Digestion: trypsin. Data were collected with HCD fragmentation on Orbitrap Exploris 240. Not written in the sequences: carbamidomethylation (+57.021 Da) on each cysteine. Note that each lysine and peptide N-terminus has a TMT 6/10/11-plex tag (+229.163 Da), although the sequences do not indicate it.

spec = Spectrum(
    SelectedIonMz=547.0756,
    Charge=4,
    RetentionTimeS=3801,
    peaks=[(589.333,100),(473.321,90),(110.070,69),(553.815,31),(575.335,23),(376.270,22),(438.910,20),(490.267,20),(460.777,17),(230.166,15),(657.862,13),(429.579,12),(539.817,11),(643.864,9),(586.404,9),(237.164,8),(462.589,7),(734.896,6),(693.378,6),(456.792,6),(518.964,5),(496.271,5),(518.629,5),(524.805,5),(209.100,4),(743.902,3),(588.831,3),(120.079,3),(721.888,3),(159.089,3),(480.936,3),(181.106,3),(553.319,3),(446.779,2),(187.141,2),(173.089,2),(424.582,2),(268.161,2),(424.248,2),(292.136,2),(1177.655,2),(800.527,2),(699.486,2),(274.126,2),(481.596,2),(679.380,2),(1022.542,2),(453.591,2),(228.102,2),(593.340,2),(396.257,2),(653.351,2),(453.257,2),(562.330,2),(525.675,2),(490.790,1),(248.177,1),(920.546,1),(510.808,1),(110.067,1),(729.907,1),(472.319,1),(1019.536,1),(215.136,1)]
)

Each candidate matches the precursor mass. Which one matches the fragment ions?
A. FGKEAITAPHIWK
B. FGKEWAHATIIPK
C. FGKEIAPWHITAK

Answer: B, FGKEWAHATIIPK. b and y ions with a match: 5 for A, 17 for B and 4 for C.

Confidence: confident, 99%
Interpreted peaks:
110.070  imm(H)
120.079  imm(F)
159.089  imm(W)
173.089  internal-AT
181.106  internal-AH-CO
187.141  internal-TI-CO
209.100  internal-AH
215.136  internal-TI
230.166  cleaved tag
237.164  y2(2+)
376.270  y1
396.257  b3(2+)
438.910  b7(3+)
460.777  b4(2+)
462.589  b8(3+)
473.321  y2
496.271  b9(3+)
553.815  b5(2+)
586.404  y3
589.333  b6(2+)
657.862  b7(2+)
693.378  b8(2+)
699.486  y4
734.896  b9-H2O(2+)
743.902  b9(2+)
800.527  y5
920.546  b4
1177.655  b6